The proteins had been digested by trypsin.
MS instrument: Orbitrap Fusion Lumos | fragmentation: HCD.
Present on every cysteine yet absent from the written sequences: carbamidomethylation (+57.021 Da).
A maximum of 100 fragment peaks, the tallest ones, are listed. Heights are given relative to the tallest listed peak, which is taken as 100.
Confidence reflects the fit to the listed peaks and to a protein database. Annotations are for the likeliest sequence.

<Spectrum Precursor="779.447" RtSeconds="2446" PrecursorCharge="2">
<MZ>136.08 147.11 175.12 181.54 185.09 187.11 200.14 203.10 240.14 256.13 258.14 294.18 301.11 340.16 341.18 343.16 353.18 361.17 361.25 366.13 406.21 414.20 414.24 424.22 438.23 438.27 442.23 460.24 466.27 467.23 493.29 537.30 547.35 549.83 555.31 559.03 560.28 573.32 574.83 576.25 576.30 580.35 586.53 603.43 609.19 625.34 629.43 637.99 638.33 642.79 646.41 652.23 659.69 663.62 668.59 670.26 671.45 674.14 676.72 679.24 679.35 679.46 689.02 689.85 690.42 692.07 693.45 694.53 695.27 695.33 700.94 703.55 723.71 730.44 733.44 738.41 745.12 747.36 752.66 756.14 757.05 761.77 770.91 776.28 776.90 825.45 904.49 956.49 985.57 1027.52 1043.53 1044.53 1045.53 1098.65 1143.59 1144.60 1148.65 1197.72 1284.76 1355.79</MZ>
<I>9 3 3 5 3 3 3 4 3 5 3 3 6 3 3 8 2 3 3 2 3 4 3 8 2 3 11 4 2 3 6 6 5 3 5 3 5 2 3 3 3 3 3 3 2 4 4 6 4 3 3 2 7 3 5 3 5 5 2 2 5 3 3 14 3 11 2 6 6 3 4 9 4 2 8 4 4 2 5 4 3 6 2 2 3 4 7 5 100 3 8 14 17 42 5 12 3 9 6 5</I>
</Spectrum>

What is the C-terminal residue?
K, that is, lysine.

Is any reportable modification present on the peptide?
The answer is no.

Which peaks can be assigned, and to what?
y1	147.11
y3	361.25
y5	547.35
y6	646.41
y9	985.57
y9²⁺	493.29
y10	1098.65
y10²⁺	549.83
y11	1197.72
y12	1284.76
y13	1355.79
b2	203.10
b4	361.17
b5	460.24
b6	573.32
b2-H2O	185.09
b3-H2O	256.13
b4-H2O	343.16
b5-H2O	442.23
b6-H2O	555.31
internal ASV-H2O	240.14
internal ASV	258.14
internal PNQ	340.16
internal QVSV	414.24

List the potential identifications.
TTASVLPNQVSVITK (confidence 0.99)